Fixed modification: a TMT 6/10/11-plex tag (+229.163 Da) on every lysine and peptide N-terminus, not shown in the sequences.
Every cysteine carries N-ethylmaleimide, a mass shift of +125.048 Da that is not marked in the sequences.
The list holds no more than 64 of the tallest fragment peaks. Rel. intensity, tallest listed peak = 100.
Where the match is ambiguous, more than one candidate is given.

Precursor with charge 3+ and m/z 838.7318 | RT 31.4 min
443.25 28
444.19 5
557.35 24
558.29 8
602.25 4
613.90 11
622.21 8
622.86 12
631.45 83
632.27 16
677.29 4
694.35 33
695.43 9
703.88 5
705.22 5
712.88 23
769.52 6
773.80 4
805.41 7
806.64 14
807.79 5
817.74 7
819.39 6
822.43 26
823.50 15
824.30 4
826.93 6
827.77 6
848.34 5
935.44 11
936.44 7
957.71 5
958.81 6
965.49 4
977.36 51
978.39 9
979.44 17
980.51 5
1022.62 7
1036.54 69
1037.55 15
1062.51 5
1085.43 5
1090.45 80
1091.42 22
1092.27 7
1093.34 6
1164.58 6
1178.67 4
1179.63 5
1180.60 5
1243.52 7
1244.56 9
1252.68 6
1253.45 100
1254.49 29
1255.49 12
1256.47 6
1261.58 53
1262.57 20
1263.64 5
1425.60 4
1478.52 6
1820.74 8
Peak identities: y4 at 443.25 | y4 M+1 at 444.19 | y5 at 557.35 | y5 M+1 at 558.29 | b4-H2O at 602.25 | y11-H2O^2 at 622.21 | y11^2 at 631.45 | y6-NH3 at 677.29 | y6 at 694.35 | y6 M+1 at 695.43 | y12-H2O^2 at 703.88 | y12^2 at 712.88 | y13^2 at 769.52 | y7-NH3 at 805.41 | y7 at 822.43 | y7 M+1 at 823.50 | b5 at 848.34 | y8 at 935.44 | y8 M+1 at 936.44 | b6 at 977.36 | b6 M+1 at 978.39 | b14^2 at 979.44 | y9 or b15^2 at 1036.54 | a7 at 1062.51 | b7 at 1090.45 | b7 M+1 at 1091.42 | y10 at 1164.58 | y11-NH3 at 1244.56 | b8 at 1253.45 | b8 M+1 at 1254.49 | y11 at 1261.58 | y11 M+1 at 1262.57 | b10 at 1478.52 | b13 at 1820.74
Leading candidate: DMGSCEIYPQTIQHNPNGR
Confidence: confident
Mods: only the fixed ones; Error: +4.2 ppm; Bonds covered: 11 of 18; Source protein: Coatomer subunit beta' (Copb2, O55029); Protein's organism: Mus musculus; Observed mass: 2513.174 Da; Residues the ladder does not order: D1-C5, P16-R19

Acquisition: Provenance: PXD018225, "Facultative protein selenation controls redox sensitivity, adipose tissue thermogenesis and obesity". The material is from Mus musculus. Peptides were produced with trypsin as the protease. Instrument: LTQ Orbitrap Velos, CID. Fragment m/z values are accurate only to about 0.5.